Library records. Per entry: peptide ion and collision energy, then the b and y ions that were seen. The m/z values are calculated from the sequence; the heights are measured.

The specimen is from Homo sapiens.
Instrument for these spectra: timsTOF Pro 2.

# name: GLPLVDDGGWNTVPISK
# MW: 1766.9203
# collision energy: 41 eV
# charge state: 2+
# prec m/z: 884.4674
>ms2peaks
268.166:24% b3
381.250:33% b4
444.282:100% y4
480.318:22% b5
543.350:16% y5
644.398:19% y6
710.372:14% b7
758.441:21% y7
767.393:20% b8
824.415:14% b9
944.520:25% y8
1001.541:19% y9
1010.494:22% b10
1058.563:43% y10
1124.537:16% b11
1173.590:5% y11
1225.585:10% b12
1288.617:24% y12
1324.653:35% b13
1387.685:25% y13
1597.822:9% y15

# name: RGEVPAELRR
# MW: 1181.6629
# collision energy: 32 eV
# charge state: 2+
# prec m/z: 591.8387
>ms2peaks
539.294:12% b5
739.373:80% b7
741.437:78% y6
840.505:100% y7
1008.559:87% b9

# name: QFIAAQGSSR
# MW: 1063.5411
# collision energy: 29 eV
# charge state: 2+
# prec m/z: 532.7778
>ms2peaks
262.151:40% y2
389.218:19% b3
406.204:46% y4
460.255:38% b4
534.263:41% y5
605.300:70% y6
659.351:35% b6
676.337:100% y7
789.421:49% y8
936.490:43% y9